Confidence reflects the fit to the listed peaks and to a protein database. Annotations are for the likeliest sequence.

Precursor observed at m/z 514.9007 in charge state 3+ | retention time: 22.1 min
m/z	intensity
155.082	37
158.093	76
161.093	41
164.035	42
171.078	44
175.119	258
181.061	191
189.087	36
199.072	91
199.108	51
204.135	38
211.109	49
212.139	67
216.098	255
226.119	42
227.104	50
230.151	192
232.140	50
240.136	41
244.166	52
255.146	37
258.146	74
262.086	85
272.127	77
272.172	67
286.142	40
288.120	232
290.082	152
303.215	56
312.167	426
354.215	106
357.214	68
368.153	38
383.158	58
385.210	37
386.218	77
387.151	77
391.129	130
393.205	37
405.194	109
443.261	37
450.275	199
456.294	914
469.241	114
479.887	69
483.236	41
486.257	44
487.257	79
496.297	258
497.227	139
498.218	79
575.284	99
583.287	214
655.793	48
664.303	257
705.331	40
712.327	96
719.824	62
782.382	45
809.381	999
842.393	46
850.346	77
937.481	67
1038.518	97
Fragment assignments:
175.119 → y1+ +R
583.287 → y5+
712.327 → y6+ +E
809.381 → y7+ +P
405.194 → y7++
937.481 → y8+ +K
469.241 → y8++
1038.518 → y9+ +T
664.303 → y11++ +C(cam)E
216.098 → b2+ +SQ
158.093 → y1-NH3+
575.284 → y10-H2O++
655.793 → y11-NH3++
719.824 → y12-NH3++
199.072 → b2-NH3+
391.129 → C(cam)ET internal
Plausible peptides:
1. SQC(cam)ETKPESGYTR - 0.99
Modifications: carbamidomethylation on C3
Elemental formula: C62H99N19O25S
Theoretical neutral mass: 1541.6780 Da
Mass error: +1.5 ppm
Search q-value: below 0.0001
Stretches of unproven order: S1-Q2, C3-E4, S9-T12

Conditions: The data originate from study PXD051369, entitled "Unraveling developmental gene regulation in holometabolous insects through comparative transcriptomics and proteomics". Material from Bombyx mori was analysed. Sample details: material: whole animal; time: pupa, day 3 post-pupation; stage: pupa. Proteolysis was carried out with trypsin. Instrument: Orbitrap Exploris 480 (fragmentation by HCD).